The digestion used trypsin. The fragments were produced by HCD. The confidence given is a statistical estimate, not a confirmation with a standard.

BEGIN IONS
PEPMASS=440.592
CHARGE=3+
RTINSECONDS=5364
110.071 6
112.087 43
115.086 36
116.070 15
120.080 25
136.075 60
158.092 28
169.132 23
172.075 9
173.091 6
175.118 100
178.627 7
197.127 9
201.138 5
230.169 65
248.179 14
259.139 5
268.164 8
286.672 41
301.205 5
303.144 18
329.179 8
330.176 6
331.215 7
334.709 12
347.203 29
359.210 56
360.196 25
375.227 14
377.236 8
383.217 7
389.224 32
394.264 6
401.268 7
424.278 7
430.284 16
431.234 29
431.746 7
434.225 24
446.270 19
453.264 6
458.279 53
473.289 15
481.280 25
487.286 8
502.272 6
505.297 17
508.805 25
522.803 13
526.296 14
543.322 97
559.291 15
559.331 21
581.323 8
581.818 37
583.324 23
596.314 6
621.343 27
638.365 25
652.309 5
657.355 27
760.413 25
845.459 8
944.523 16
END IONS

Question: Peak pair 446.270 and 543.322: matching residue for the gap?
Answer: It works out to 97.052, which fits proline (P) (residue mass 97.053).

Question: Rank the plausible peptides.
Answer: [TMT6plex]-EVYRPVATR (confidence 99%)

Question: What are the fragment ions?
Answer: 112.087 imm. R-NH3, 136.075 imm. Y, 158.092 y1-NH3, 169.132 int. PV-CO, 173.091 int. AT, 175.118 y1, 197.127 int. PV, 230.169 tag ion, 259.139 y2-NH3, 268.164 int. PVA, 330.176 y3-NH3, 331.215 a1, 347.203 y3, 359.210 b1, 389.224 b4^2, 430.284 a2, 431.746 y7^2, 446.270 y4, 458.279 b2, 481.280 y8^2, 487.286 b6^2, 522.803 b7^2, 526.296 y5-NH3, 543.322 y5, 621.343 b3, 760.413 b4-NH3, 845.459 y7-NH3, 944.523 y8-NH3